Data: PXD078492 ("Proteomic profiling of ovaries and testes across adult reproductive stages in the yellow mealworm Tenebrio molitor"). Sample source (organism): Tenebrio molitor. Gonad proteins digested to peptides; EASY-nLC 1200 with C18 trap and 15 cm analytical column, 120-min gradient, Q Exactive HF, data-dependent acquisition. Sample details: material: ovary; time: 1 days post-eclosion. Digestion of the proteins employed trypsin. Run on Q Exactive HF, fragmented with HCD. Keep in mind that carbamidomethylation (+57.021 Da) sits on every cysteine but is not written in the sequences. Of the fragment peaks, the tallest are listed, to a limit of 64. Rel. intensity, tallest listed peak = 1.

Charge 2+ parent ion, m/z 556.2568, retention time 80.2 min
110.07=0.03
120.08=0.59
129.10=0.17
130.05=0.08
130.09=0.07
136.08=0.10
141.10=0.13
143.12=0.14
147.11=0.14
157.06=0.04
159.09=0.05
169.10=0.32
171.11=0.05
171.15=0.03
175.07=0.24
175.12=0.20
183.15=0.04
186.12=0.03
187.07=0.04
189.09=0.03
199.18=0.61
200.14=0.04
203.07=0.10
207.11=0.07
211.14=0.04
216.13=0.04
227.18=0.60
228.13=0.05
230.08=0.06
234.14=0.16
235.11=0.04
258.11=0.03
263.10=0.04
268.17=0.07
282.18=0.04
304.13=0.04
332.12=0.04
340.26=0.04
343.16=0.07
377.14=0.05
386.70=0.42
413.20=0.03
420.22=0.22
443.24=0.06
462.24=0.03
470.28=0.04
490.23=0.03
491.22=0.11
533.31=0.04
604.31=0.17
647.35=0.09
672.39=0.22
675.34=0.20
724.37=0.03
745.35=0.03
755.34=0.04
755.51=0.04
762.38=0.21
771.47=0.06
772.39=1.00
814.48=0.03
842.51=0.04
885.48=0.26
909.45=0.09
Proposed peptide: DSFDNIWSK (confidence 99%)
Mods: none; Formula: C50H70N12O17; Calculated monoisotopic mass: 1110.4982 Da; Matched intensity: 29%; Bonds covered: 7 of 8; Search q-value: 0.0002; From protein: glycogenin glucosyltransferase (GEV33_004062, A0A8J6HH77); Residues: 501-509; Neutral mass: 1110.499 Da; Stretches of unproven order: D1-S2
Assigned peaks: [(147.11, "y_1"), (234.14, "y_2"), (420.22, "y_3"), (533.31, "y_4"), (647.35, "y_5"), (762.38, "y_6"), (909.45, "y_7"), (203.07, "b_2"), (129.10, "y_1-H2O"), (130.09, "y_1-NH3"), (216.13, "y_2-H2O"), (745.35, "y_6-NH3"), (490.23, "y_8-NH3++"), (332.12, "b_3-H2O"), (175.07, "a_2"), (343.16, "int DNI"), (120.08, "immonium F"), (159.09, "immonium W")]
Probably co-isolated: LILPALNSDR (2+, m/z 556.33): y_1 175.12, b_2 227.18, b_3 340.26, y_4 491.22, y_5 604.31, y_6 675.34, y_7 772.39, y_8 885.48